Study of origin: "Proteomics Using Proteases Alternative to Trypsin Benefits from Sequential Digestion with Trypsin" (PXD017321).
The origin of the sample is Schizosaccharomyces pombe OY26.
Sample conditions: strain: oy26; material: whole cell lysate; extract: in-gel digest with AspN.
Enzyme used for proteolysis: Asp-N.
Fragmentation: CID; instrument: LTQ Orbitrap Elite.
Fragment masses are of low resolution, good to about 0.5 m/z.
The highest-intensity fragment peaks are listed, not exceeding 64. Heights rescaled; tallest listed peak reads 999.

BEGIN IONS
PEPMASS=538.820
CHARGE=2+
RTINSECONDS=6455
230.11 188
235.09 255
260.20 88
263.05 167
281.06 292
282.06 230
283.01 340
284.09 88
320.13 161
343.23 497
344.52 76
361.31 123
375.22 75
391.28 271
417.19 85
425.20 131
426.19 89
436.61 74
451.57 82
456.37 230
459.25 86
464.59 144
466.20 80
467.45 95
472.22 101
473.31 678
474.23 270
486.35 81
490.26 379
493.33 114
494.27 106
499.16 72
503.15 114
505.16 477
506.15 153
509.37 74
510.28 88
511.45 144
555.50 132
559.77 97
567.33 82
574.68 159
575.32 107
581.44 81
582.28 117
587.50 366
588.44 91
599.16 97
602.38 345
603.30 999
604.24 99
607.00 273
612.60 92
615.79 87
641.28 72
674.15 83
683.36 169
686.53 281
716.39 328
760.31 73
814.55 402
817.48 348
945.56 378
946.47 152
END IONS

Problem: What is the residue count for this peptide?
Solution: Residues: 10.

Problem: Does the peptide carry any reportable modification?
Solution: No modification to report.

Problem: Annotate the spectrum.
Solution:
  260.20 y2 +KL
  361.31 y3 +T
  587.50 y5 +II
  686.53 y6 +V
  814.55 y8 +GA
  263.05 b2 +DF
  320.13 b3 +G
  391.28 b4 +A
  490.26 b5 +V
  603.30 b6 +I
  716.39 b7 +I
  817.48 b8 +T
  945.56 b9 +K
  473.31 b9²⁺
  456.37 y4-H2O
  472.22 b5-H2O
  235.09 a2
  588.44 y5 M+1
  604.24 b6 M+1
  946.47 b9 M+1

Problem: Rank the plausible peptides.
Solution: DFGAVIITKL 99%

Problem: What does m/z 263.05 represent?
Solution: m/z 263.05 is due to b2, that is, the first 2 residues (DF), charge 1+.

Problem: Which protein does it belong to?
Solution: Signal recognition particle subunit SRP54 (srp54, P21565), residues 241 to 250.

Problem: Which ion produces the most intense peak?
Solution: m/z 603.30 is identified as b6, representing the first 6 residues (DFGAVI), charge 1+.

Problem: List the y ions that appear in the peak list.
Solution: y2, y3, y5, y6 and y8.